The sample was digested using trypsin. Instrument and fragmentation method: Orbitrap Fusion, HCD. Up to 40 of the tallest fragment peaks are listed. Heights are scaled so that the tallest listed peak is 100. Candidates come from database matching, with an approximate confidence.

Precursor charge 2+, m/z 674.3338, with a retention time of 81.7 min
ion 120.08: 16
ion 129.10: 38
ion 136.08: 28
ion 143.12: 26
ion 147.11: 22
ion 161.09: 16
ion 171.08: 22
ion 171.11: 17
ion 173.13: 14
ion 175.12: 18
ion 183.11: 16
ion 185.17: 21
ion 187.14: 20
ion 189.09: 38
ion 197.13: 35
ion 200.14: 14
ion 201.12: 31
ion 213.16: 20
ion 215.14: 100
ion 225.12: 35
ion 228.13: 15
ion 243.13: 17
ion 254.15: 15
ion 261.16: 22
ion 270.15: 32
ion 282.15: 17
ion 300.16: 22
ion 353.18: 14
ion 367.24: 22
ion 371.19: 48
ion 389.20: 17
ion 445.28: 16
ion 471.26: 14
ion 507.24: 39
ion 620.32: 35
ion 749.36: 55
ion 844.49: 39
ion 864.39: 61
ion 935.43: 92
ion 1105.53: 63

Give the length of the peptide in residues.
13 amino acid residues.

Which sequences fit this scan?
EIGLADELGSGMR (prob. 99%)

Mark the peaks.
a2+ = 215.14, y9+ = 935.43, y11+ = 1105.53, y8+ = 864.39, y7+ = 749.36, y5+ = 507.24, b2-H2O+ = 225.12, y6+ = 620.32, internal IG-CO = 143.12, b3+ = 300.16, y1+ = 175.12, b2+ = 243.13, b3-H2O+ = 282.15, internal IG = 171.11

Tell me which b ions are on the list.
b2 and b3.

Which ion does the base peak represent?
The m/z 215.14 peak is a2+, meaning the first 2 residues (EI), charge 1+, minus CO.

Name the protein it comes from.
Divergent AAA domain protein (HMPREF0397_0771, D5RC36), residues 348 to 360.